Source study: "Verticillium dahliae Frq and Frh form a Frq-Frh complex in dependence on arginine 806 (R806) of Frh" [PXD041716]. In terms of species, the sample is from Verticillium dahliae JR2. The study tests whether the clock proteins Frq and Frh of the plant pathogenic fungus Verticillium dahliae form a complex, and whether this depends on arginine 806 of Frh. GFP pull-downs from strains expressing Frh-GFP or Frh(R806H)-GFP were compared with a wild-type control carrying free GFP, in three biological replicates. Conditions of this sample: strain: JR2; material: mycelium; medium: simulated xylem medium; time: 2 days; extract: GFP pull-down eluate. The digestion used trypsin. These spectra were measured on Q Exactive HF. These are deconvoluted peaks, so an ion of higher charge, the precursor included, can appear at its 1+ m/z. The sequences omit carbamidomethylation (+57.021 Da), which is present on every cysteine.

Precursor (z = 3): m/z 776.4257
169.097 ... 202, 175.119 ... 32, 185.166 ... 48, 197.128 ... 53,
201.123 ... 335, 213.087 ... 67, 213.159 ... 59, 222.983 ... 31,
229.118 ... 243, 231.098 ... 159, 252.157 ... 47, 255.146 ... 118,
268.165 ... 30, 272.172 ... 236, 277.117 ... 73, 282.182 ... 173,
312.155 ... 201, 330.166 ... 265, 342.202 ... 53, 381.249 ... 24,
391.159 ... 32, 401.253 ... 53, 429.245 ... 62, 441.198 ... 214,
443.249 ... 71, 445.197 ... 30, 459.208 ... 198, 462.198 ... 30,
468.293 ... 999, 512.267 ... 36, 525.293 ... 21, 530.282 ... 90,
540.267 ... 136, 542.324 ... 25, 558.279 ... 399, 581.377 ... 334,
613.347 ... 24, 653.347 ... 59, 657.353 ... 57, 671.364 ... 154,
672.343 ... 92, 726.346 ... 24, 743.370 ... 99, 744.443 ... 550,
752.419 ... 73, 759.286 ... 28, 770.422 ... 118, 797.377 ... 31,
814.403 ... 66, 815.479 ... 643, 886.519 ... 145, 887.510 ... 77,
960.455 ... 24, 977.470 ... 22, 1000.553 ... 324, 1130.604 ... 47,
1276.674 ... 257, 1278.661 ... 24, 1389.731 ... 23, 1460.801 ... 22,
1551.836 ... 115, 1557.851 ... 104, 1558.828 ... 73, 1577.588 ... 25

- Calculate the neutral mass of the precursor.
  From (m/z − 1.00728) × 3 we get 2326.255 Da.

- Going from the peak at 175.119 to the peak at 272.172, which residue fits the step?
  They sit 97.053 apart, and that matches proline (P) (residue mass 97.053).

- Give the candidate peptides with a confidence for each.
  DLTEVIVPAIFENAAYIPVPR - firm

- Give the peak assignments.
  y4 (468.293), y7 (815.479), y6 (744.443), b5 (558.279), a2 (201.123), y5 (581.377), y9 (1000.553), b3 (330.166), y11 (1276.674), b2 (229.118), y2 (272.172), b4-H2O (441.198), int PA (169.097), b3-H2O (312.155), b4 (459.208), int PAI (282.182), int TE (231.098), b6 (671.364), y8 (886.519), b5-H2O (540.267), b7 (770.422), y2-NH3 (255.146), y14 (1557.851), a5 (530.282), int FE (277.117), b7-H2O (752.419), int LTEV (443.249), int TE-H2O (213.087), b6-H2O (653.347), int VI (213.159), int VP (197.128), int EVI (342.202), int VI-CO (185.166), int FEN (391.159), y1 (175.119), int VPA (268.165), int FENA (462.198), int IVPA (381.249), y12 (1389.731), y13 (1460.801)

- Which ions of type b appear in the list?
  b2, b3, b4, b5, b6 and b7.